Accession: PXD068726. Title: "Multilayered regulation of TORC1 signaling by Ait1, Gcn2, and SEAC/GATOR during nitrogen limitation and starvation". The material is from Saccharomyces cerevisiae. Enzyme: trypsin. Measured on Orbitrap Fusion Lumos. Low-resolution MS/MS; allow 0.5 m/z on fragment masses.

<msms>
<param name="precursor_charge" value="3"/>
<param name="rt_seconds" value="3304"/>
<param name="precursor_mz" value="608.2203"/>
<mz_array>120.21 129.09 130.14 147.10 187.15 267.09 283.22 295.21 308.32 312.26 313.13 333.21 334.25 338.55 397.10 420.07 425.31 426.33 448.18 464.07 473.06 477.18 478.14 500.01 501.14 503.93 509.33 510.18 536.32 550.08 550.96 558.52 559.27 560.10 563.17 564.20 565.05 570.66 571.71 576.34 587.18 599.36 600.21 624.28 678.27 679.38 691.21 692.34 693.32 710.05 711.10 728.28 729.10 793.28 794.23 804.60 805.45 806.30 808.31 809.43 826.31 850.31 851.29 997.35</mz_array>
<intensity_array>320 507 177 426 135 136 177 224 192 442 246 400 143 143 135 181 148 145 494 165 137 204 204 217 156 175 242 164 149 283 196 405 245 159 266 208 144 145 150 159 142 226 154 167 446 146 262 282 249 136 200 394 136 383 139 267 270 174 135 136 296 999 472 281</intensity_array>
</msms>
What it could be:
1. NGKDS[Phospho]DEFGDDDDGEK (99%)
Elemental formula: C68H100N19O38P | Calculated monoisotopic mass: 1821.6214 Da | Precursor mass error: +9.7 ppm | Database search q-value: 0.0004 | Source protein: Ribosomal RNA-processing protein 12 (RRP12, Q12754) | Measured neutral mass: 1821.639 Da
What each peak is: 120.21 [imm F], 129.09 [y1-H2O], 147.10 [y1], 333.21 [y3], 397.10 [y7++ or b4-H2O], 448.18 [y4], 478.14 [b8-H2O++], 563.17 [y5], 678.27 [y6], 679.38 [y6 isotope], 728.28 [b7-H3PO4], 729.10 [b7-H3PO4 isotope], 793.28 [y7], 794.23 [y7 isotope], 826.31 [b7 or y14++], 850.31 [y8], 851.29 [y8 isotope], 997.35 [y9]